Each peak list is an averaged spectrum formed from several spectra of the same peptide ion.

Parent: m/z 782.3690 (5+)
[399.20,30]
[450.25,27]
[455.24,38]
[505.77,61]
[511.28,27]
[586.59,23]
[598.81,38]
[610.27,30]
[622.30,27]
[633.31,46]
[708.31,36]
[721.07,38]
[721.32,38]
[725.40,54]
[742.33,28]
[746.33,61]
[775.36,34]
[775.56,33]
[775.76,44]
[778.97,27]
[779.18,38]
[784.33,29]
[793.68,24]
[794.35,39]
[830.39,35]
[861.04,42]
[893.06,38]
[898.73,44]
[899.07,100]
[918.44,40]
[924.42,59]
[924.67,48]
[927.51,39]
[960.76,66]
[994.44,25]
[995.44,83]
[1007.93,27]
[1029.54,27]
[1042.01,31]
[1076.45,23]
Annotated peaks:
mz,ion
633.31,y5
918.44,y8
622.30,y11++
586.59,y15+++
610.27,y16+++
1007.93,y18++
1076.45,y19++
793.68,y21+++
861.04,y22+++
898.73,y23+++
960.76,y24+++
994.44,y25+++
455.24,b9-H2O++
505.77,b10-H2O++
778.97,p-NH3^5
779.18,p-NH3^5 M+1
899.07,y23+++ M+1
Putative peptide: (ac)-TIAKGPDTTTWIW(ox)NLHADAHDFDSHTGDLEEISR (confidence 40%) or (ac)-TIAKGPDTTTW(ox)IWNLHADAHDFDSHTGDLEEISR (confidence 40%) or TIAK(ac)GPDTTTWIW(ox)NLHADAHDFDSHTGDLEEISR (confidence 10%)
Same sequence; the site is what is uncertain.

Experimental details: The sample under study is from Zea mays. Fragment ions were generated by CID.